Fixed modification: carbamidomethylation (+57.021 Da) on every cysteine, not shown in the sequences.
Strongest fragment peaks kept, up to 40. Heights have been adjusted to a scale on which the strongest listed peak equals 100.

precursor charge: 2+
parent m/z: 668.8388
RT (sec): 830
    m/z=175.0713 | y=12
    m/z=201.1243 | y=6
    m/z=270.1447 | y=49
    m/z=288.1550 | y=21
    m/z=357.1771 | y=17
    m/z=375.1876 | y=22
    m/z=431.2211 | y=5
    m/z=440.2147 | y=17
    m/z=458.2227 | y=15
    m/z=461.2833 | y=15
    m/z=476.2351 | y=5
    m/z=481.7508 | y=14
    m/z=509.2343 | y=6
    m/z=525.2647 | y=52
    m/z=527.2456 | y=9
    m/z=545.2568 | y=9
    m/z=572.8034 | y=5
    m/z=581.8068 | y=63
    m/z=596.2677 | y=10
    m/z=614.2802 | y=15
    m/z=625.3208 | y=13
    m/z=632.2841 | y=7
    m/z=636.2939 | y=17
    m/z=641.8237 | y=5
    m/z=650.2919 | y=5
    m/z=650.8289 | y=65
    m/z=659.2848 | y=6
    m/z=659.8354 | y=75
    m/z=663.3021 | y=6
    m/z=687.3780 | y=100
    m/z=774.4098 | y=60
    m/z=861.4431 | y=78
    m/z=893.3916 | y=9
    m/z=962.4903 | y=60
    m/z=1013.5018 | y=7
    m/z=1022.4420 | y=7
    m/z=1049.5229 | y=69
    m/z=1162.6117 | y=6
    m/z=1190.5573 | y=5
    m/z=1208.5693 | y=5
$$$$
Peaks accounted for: 461.2833 -> y4 | 687.3780 -> y6 | 774.4098 -> y7 | 861.4431 -> y8 | 431.2211 -> y8²⁺ | 962.4903 -> y9 | 481.7508 -> y9²⁺ | 1049.5229 -> y10 | 525.2647 -> y10²⁺ | 1162.6117 -> y11 | 581.8068 -> y11²⁺ | 625.3208 -> y12²⁺ | 175.0713 -> b2 | 288.1550 -> b3 | 375.1876 -> b4 | 476.2351 -> b5 | 1190.5573 -> b12 | 572.8034 -> y11-H2O²⁺ | 270.1447 -> b3-H2O | 357.1771 -> b4-H2O | 458.2227 -> b5-H2O | 545.2568 -> b6-H2O | 632.2841 -> b7-H2O | 659.8354 -> prec-H2O²⁺ | 201.1243 -> internal SL
Best candidate: SSLSTSSPESARK (firm)
Monoisotopic mass: 1335.6630 Da | Precursor mass error: +0.0 ppm | Backbone bonds with an ion: 9 of 12 | Order not shown by the fragments: P8-E9, S10-R12

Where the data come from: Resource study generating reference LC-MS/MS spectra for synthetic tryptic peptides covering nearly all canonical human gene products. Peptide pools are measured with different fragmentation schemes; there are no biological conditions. Peptides were fragmented with HCD. The peptides are synthetic standards.